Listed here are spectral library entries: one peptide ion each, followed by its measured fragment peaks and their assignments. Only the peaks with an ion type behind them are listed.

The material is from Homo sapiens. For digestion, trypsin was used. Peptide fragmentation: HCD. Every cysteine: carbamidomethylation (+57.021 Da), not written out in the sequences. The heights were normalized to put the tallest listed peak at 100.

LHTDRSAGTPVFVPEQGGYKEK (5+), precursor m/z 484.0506
102.055 7 Imm-E
110.071 6 Imm-H
120.081 78 Imm-F
129.102 33 y1-H2O+
130.086 7 y1-NH3+
136.075 16 Imm-Y
147.113 13 y1+
169.133 8 int PV-CO
197.128 6 int PV
199.107 19 int TP
219.149 17 int VF-CO
227.102 22 int PE
247.144 5 int VF
251.151 14 b2+
345.841 13 y9+++
355.159 7 int PEQ
419.711 5 b8++
460.727 6 y8-H2O++
461.229 31 b9-H2O++
470.235 62 b9++
509.253 8 y9-H2O++
509.754 15 b10-H2O++
518.258 100 y9++
559.289 8 b11-H2O++
567.792 6 y10++
568.295 43 b11++
632.828 6 b12-H2O++
641.830 10 b12++
681.355 12 y6+
792.388 12 y7-NH3+
809.414 11 y7+
818.414 5 y15++
921.451 9 b9-H2O+
938.458 11 y8+
939.459 15 b9+
1035.509 11 y9+
1135.583 9 b11+
Estimated probability: 0.99

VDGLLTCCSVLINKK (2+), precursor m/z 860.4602
129.102 22 y1-H2O+
130.087 5 y1-NH3+
143.118 6 int GL-CO
147.113 15 y1+
171.113 4 int GL
187.107 7 a2+
215.102 12 b2+
215.138 9 int LT
243.146 11 int NK
272.124 70 b3+
275.207 13 y2+
284.198 6 int GLL
286.139 35 int DGL
357.213 45 a4+
372.225 8 y3-NH3+
385.207 30 b4+
389.251 48 y3+
399.224 25 int DGLL
470.297 10 a5+
498.293 7 b5+
502.334 26 y4+
561.294 7 y9++
581.332 7 b6-H2O+
611.818 17 y10++
615.419 24 y5+
659.358 4 y11-H2O++
659.855 4 y11-H2O++ M+1
668.360 26 y11++
714.486 9 y6+
724.904 5 y12++
744.408 7 y13-H2O++
753.411 26 y13++
801.521 15 y7+
810.924 9 y14++
851.451 11 p-H2O++
961.549 26 y8+
1104.549 5 y9-NH3+
1105.506 5 b10+
1121.580 53 y9+
1204.608 4 y10-H2O+
1222.627 100 y10+
1317.702 4 y11-H2O+
1335.710 45 y11+
Estimated probability: 0.99